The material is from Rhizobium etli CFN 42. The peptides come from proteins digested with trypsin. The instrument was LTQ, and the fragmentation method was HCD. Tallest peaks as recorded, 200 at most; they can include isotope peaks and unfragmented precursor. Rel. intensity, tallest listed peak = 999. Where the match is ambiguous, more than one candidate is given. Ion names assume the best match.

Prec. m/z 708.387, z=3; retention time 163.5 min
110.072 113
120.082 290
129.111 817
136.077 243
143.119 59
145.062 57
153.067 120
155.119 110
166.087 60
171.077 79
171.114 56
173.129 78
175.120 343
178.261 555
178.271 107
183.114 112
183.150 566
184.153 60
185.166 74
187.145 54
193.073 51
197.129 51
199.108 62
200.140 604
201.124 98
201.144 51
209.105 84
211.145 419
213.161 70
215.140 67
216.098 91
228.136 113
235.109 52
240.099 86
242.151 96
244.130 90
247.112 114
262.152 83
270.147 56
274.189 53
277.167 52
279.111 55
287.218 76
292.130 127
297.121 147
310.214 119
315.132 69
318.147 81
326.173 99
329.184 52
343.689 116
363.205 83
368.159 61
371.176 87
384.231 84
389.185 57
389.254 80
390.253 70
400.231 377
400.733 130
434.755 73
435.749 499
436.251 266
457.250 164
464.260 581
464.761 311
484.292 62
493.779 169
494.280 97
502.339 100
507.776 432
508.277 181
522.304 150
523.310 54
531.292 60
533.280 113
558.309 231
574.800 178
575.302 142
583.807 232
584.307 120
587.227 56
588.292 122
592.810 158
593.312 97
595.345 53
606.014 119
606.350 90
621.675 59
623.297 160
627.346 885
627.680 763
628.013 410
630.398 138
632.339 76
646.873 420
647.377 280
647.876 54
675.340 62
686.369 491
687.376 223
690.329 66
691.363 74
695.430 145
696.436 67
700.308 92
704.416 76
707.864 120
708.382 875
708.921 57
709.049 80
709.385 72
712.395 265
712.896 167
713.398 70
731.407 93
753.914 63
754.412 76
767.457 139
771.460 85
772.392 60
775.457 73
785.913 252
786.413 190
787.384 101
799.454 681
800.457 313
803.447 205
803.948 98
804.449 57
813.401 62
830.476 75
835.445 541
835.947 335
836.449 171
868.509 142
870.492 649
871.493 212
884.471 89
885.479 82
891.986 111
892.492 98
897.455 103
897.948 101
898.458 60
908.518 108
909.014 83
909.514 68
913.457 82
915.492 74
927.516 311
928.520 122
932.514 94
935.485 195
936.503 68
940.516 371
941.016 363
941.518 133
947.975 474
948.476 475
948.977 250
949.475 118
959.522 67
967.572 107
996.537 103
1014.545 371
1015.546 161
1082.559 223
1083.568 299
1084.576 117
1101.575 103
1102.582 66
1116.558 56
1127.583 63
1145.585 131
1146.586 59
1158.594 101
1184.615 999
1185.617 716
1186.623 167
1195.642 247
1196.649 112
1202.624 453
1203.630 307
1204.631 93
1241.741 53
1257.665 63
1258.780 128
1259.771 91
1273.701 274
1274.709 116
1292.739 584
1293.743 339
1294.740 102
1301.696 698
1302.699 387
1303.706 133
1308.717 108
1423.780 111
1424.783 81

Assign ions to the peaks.
  627.346 y16^3
  627.680 y16^3+i
  1292.739 y11
  835.445 y14^2
  646.873 y11^2
  628.013 y16^3+2i
  940.516 y16^2
  941.016 y16^2+i
  175.120 y1
  1293.743 y11+i
  835.947 y14^2+i
  647.377 y11^2+i
  712.395 y12^2
  785.913 y13^2
  803.447 y14-CH4SO^2
  786.413 y13^2+i
  836.449 y14^2+2i
  712.896 y12^2+i
  868.509 y7
  767.457 y6
  630.398 y5
  941.518 y16^2+2i
  110.072 H immonium
  891.986 y15^2
  1423.780 y12
  908.518 y16-CH4SO^2
  967.572 y8
  1294.740 y11+2i
  502.339 y4
  892.492 y15^2+i
  803.948 y14-CH4SO^2+i
  244.130 b3
  384.231 y6^2
  909.014 y16-CH4SO^2+i
  1424.783 y12+i
  389.254 y3
  754.412 y13-CH4SO^2+i
  915.492 b17-H2O^2
  434.755 y7^2
  713.398 y12^2+2i
  909.514 y16-CH4SO^2+2i
  753.914 y13-CH4SO^2
  813.401 b8-H2O
  484.292 y8^2
  145.062 b2
  804.449 y14-CH4SO^2+2i
  647.876 y11^2+2i

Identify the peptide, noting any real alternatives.
SGVPIVM[Oxidation]MPLDVTHQLLTR
Conf.: very high, 98%